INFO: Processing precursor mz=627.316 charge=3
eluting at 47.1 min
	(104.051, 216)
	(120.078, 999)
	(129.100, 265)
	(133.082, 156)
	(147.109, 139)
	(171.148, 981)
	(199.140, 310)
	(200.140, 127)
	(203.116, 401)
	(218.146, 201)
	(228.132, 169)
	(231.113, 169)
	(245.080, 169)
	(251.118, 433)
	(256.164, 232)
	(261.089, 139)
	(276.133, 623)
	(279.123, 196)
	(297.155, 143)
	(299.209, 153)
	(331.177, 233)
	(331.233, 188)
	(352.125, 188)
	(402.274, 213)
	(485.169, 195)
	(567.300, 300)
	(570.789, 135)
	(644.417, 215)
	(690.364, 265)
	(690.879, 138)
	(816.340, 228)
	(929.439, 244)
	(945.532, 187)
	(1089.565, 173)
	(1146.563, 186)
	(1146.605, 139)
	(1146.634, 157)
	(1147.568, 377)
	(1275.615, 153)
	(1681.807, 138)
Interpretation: VVGAFMEGGSGDENKALAK
Conf.: 99%
Calculated mass: 1878.9146 Da | Backbone bonds with an ion: 9 of 18 | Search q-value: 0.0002 | Precursor neutral mass: 1878.926 Da | Residues the ladder does not order: A4-M6, G9-E13, N14-K15, A18-K19
Fragment matches:
171.148  a2
276.133  internal-GAF
199.140  b2
256.164  b3
104.051  M immonium
644.417  y6
402.274  y4
218.146  y2
331.233  y3
1146.563  y12
1089.565  y11
228.132  internal-VGA
1275.615  y13
1681.807  y17
200.140  y2-H2O

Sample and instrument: The sample is from Arabidopsis thaliana. For digestion, trypsin was used.